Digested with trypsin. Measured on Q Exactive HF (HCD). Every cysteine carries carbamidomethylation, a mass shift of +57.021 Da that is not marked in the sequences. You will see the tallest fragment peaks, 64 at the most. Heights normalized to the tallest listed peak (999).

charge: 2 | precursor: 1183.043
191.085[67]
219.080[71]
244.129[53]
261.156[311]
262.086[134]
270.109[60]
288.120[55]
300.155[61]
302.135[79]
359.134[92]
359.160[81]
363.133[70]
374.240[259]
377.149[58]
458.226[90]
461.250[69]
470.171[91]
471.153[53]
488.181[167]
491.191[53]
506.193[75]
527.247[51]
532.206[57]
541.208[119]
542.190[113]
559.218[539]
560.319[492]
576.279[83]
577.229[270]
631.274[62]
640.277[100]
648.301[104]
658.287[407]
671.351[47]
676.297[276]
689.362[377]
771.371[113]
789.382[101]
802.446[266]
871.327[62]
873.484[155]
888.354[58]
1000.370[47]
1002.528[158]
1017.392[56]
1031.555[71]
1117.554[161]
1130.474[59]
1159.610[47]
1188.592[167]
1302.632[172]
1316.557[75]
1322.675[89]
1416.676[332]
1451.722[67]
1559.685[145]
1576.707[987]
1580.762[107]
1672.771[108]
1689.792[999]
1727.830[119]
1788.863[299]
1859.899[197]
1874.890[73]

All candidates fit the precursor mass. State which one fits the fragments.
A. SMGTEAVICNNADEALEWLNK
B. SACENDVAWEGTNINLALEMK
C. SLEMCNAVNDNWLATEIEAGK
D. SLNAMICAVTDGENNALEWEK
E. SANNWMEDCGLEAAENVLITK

Selected: A, SMGTEAVICNNADEALEWLNK.

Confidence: 99%
Fragment ions:
261.156  y2+
374.240  y3+
560.319  y4+
689.362  y5+
802.446  y6+
873.484  y7+
1002.528  y8+
1117.554  y9+
1188.592  y10+
1302.632  y11+
1416.676  y12+
1576.707  y13+
1689.792  y14+
1788.863  y15+
1859.899  y16+
219.080  b2+
377.149  b4+
506.193  b5+
577.229  b6+
676.297  b7+
789.382  b8+
244.129  y2-NH3+
671.351  y5-H2O+
1559.685  y13-NH3+
1672.771  y14-NH3+
488.181  b5-H2O+
559.218  b6-H2O+
658.287  b7-H2O+
771.371  b8-H2O+
191.085  a2+
648.301  a7+
270.109  internal GTE-H2O
288.120  internal GTE
300.155  internal EAV
302.135  internal TEA